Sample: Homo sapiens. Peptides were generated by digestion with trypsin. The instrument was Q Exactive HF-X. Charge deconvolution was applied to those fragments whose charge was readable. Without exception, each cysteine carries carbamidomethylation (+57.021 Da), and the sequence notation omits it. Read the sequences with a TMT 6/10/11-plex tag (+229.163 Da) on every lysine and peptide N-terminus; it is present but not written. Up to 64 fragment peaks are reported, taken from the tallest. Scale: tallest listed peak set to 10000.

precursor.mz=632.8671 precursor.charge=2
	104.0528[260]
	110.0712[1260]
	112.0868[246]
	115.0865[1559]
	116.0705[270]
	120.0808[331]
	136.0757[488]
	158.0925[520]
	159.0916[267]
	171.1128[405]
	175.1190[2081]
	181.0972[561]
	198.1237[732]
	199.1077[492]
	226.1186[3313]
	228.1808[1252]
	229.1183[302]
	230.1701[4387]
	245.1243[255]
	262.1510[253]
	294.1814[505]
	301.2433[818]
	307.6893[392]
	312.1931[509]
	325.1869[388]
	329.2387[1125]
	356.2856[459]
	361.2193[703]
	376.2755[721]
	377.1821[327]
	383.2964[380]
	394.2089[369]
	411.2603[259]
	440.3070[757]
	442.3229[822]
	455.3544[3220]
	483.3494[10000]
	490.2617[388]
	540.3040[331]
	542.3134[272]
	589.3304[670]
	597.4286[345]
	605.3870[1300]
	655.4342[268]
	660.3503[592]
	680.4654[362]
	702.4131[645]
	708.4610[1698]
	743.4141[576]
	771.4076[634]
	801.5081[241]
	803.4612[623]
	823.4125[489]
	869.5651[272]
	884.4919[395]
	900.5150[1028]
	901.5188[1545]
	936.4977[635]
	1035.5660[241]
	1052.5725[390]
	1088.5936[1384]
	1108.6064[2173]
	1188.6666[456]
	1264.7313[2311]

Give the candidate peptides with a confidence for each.
VLYPVASMR, 95%

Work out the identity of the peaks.
* 175.12 = y1+
* 660.35 = y6+
* 823.41 = y7+
* 936.50 = y8+
* 329.24 = b1+
* 442.32 = b2+
* 605.39 = b3+
* 801.51 = b5+
* 158.09 = y1-NH3+
* 301.24 = a1+
* 1264.73 = precursor+
* 104.05 = imm. M
* 112.09 = imm. R-NH3
* 136.08 = imm. Y
* 230.17 = tag ion

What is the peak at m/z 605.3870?
The peak at m/z 605.3870 comes from b3+, that is, the first 3 residues (VLY), charge 1+.

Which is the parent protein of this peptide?
Myotubularin (MTM1, Q13496), residues 521 to 529; the same sequence is also encoded elsewhere (other genes: 1).

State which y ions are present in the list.
y1, y6, y7 and y8.